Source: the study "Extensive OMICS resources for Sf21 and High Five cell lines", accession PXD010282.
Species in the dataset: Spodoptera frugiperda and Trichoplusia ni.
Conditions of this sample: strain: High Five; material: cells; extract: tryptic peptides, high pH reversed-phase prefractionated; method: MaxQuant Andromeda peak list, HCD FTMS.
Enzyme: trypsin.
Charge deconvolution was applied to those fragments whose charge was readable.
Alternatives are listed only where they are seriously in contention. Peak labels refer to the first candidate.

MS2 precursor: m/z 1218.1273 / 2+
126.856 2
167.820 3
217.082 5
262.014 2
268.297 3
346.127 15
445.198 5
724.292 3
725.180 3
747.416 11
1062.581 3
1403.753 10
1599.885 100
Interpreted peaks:
b2	217.08
b3	346.13
b4	445.20
y7	747.42
y14	1403.75
y16	1599.89
Proposed peptide: SEEVYDIPVGATLSNLPAGALYR - 0.90
PTMs: none | Formula: C109H171N27O36 | Theoretical neutral mass: 2434.2380 Da | Cleavages seen: 6 of 22 | Organism: Trichoplusia ni | Measured neutral mass: 2434.240 Da | Order taken from the database: S1-E2, Y5-I7, P8-V9, G10-L16, P17-R23